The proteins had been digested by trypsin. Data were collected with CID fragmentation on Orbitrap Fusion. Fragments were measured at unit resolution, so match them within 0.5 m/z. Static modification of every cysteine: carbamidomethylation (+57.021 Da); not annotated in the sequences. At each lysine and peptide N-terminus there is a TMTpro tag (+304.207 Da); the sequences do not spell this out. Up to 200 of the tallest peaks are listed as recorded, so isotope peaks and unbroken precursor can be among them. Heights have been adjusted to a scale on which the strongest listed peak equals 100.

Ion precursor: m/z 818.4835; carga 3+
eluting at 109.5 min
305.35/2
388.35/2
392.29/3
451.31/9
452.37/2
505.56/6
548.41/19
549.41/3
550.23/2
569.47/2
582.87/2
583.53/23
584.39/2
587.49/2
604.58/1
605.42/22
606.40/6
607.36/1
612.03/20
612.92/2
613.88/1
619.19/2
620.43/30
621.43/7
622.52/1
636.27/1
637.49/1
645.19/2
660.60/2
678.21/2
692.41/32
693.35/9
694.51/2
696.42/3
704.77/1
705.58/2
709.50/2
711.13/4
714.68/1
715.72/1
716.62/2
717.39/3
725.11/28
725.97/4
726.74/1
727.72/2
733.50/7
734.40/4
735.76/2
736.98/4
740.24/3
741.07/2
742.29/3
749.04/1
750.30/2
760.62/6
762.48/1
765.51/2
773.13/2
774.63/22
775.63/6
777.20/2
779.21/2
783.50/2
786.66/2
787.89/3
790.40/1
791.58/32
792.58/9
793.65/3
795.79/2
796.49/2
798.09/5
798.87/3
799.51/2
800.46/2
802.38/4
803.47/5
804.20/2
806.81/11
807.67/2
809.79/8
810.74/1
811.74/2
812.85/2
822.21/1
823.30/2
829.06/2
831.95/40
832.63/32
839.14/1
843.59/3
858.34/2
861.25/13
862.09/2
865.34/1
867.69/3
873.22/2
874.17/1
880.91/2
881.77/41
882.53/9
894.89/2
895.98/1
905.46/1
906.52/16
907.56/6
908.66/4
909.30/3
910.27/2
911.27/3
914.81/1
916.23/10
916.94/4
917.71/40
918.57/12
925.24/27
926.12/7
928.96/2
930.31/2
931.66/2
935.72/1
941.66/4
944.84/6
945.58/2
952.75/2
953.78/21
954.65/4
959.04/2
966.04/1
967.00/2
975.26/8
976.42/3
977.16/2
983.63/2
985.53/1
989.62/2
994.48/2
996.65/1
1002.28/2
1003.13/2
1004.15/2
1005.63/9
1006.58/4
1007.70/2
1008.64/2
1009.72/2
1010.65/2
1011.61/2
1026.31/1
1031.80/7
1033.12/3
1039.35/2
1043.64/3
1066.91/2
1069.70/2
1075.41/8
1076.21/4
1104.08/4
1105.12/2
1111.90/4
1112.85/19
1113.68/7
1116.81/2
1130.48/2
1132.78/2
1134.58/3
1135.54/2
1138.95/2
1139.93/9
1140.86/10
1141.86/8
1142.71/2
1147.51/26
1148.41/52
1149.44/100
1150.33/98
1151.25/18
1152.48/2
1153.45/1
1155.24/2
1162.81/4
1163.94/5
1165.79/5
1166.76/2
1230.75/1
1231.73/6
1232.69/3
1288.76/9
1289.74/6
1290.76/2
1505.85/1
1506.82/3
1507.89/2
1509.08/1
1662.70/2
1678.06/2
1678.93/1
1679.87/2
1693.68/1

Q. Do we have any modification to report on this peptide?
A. No modifications to list.

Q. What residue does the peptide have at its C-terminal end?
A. Residue: lysine (K).

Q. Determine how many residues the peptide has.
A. Length: 15 residues.

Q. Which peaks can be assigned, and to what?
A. 451.31: y1 +K, 548.41: y2 +P, 605.42: y3 +G, 692.41: y4 +S, 791.58: y5 +V, 906.52: y6 +D, 1005.63: y7 +V, 1134.58: y8 +E, 1231.73: y9 +P, 1288.76: y10 +G, 861.25: y11²⁺ +K, 917.71: y12²⁺ +I, 975.26: y13²⁺ +D, 1031.80: y14²⁺ +L, 392.29: b1 +S, 620.43: b3 +LD, 733.50: b4 +I, 1165.79: b5 +K, 583.53: b5²⁺, 725.11: b8²⁺ +GPE, 774.63: b9²⁺ +V, 831.95: b10²⁺ +D, 881.77: b11²⁺ +V, 925.24: b12²⁺ +S, 953.78: b13²⁺ +G, 916.23: b12-H2O²⁺, 612.03: b6²⁺ or y12³⁺, 452.37: y1 M+1, 549.41: y2 M+1, 606.40: y3 M+1, 621.43: b3 M+1, 693.35: y4 M+1, 734.40: b4 M+1, 792.58: y5 M+1, 907.56: y6 M+1, 1006.58: y7 M+1, 1135.54: y8 M+1, 1166.76: b5 M+1, 1232.69: y9 M+1, 1289.74: y10 M+1

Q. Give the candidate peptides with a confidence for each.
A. SLDIKGPEVDVSGPK (0.99)

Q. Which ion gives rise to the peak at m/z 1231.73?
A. What appears at m/z 1231.73 is y9, namely the last 9 residues (PEVDVSGPK), charge 1+.

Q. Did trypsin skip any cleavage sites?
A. 1, located after K5.